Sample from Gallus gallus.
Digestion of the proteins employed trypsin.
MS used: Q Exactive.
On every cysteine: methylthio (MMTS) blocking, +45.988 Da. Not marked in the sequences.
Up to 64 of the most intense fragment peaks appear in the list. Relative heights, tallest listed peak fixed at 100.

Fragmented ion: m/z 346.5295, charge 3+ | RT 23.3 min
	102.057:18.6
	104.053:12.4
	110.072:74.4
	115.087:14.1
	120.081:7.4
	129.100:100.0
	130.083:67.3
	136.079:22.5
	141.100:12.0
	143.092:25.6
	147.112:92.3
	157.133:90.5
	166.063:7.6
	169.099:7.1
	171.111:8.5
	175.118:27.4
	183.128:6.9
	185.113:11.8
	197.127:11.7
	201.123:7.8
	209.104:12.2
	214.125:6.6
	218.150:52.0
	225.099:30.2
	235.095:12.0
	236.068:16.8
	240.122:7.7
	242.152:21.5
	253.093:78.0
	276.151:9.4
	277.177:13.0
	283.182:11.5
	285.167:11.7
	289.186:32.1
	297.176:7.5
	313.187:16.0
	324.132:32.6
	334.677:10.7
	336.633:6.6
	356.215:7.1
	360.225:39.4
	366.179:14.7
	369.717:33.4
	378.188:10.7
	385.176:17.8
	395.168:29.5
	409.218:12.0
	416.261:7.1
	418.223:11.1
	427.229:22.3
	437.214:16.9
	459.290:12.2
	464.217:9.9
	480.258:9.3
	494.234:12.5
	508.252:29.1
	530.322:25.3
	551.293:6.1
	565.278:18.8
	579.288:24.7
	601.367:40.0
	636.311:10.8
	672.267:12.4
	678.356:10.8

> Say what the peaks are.
147.112 y1+ | 218.150 y2+ | 289.186 y3+ | 360.225 y4+ | 459.290 y5+ | 601.367 y7+ | 369.717 y8++ | 427.229 y9++ | 437.214 b4+ | 508.252 b5+ | 579.288 b6+ | 678.356 b7+ | 201.123 y2-NH3+ | 418.223 y9-H2O++ | 157.133 a2+ | 409.218 a4+ | 480.258 a5+ | 551.293 a6+ | 171.111 internal-AV | 209.104 internal-HA | 225.099 internal-DH-CO | 242.152 internal-AAV | 253.093 internal-DH | 313.187 internal-AAVA | 324.132 internal-DHA | 366.179 internal-IDH | 395.168 internal-DHAA | 110.072 imm(H)

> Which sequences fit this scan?
AIDHAAVAAAK
Confidence: confident

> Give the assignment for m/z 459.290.
The peak at m/z 459.290 comes from y5+, that is, the last 5 residues (VAAAK), charge 1+.

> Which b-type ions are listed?
b4, b5, b6 and b7.

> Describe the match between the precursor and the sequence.
Using the theoretical m/z of 346.5295, one obtains an error of +0.1 ppm.

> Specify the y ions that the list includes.
y1, y2, y3, y4, y5, y7, y8 and y9.